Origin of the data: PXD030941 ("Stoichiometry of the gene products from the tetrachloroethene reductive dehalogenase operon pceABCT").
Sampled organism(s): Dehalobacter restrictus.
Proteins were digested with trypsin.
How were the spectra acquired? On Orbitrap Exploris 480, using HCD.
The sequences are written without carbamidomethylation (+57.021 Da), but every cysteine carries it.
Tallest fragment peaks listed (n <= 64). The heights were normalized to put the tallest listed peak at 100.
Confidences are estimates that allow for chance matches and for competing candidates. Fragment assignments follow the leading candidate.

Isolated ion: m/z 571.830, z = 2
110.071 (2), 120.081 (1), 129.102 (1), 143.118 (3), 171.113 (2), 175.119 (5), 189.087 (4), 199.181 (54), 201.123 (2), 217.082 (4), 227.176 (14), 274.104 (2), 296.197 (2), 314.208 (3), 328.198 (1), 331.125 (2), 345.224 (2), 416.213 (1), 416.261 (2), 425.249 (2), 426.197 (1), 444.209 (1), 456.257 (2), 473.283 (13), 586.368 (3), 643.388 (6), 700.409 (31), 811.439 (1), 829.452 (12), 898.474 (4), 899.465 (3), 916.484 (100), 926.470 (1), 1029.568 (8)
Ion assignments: {"internal GI-28": 143.118, "internal GI": 171.113, "y1": 175.119, "internal SE-28": 189.087, "a2": 199.181, "internal IS": 201.123, "internal SE": 217.082, "b2": 227.176, "internal SEG": 274.104, "b3-18": 296.197, "b3": 314.208, "y3-17": 328.198, "internal SEGG": 331.125, "y3": 345.224, "y4": 416.261, "y5-17": 456.257, "y5": 473.283, "y6": 586.368, "y7": 643.388, "y8": 700.409, "y9-18": 811.439, "y9": 829.452, "y10-18": 898.474, "y10-17": 899.465, "y10": 916.484, "y11": 1029.568}
Match: IISEGGIGAGLR (prob. 99%)
Modifications: none | Share of listed intensity explained: 96% | Protein's organism: Dehalobacter restrictus | Neutral mass: 1141.645 Da | Order not shown by the fragments: G10-L11